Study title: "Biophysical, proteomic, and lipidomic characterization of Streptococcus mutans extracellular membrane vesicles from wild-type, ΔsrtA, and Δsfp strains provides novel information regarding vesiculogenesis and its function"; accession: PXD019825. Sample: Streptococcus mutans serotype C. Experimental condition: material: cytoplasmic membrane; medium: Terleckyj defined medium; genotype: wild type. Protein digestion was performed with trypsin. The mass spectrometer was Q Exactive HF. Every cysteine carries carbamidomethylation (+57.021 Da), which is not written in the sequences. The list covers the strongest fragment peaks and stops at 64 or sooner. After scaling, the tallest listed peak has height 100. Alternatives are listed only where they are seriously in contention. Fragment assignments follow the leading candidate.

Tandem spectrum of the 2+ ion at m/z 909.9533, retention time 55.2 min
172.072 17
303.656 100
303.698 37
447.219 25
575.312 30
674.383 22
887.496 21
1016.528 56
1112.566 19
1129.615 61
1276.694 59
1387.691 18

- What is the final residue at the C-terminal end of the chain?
  Lysine (K)

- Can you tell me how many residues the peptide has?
  The peptide has 16 residues.

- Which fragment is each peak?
  447.219 y4
575.312 y5 +K
674.383 y6 +V
887.496 y8 +NV
1016.528 y9 +E
1129.615 y10 +I
1276.694 y11 +F
172.072 b2 +NG

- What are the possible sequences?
  NGNEQFIENVVKGNEK
Conf.: very strong, 99%